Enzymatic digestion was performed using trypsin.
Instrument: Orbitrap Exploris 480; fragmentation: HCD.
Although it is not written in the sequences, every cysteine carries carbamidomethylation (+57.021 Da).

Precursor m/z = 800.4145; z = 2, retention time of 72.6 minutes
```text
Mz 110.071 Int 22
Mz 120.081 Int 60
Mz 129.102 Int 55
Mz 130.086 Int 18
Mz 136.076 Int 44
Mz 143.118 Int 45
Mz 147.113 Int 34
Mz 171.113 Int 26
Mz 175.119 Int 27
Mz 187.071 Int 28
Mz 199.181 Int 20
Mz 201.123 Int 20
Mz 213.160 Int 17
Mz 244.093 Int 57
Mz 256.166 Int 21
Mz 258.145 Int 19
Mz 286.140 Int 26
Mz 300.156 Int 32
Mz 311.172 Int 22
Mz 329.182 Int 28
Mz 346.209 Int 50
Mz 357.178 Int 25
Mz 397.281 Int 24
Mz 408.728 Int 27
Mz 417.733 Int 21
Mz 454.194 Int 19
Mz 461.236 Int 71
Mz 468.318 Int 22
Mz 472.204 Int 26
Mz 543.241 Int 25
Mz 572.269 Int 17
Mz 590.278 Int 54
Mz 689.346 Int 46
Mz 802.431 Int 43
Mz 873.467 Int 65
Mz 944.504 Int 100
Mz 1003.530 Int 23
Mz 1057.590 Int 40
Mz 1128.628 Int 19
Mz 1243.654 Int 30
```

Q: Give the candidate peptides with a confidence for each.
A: ADGLDALAALVEN[+0.9840]AQK 98%

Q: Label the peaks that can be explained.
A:
y1-H2O+	129.102
y1-NH3+	130.086
GL-CO internal	143.118
y1+	147.113
GL internal	171.113
b2+	187.071
LV internal	213.160
b3+	244.093
ALA internal	256.166
y2-NH3+	258.145
DGL internal	286.140
LDA internal	300.156
y3-NH3+	329.182
y3+	346.209
b4+	357.178
b5-H2O+	454.194
y4+	461.236
b5+	472.204
b6+	543.241
y5-H2O+	572.269
y5+	590.278
y6+	689.346
y7+	802.431
y8+	873.467
y9+	944.504
y10+	1057.590
y11+	1128.628
y12+	1243.654

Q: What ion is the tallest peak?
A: At m/z 944.504: y9+, corresponding to the last 9 residues (AALVENAQK), charge 1+.

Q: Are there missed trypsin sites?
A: Zero.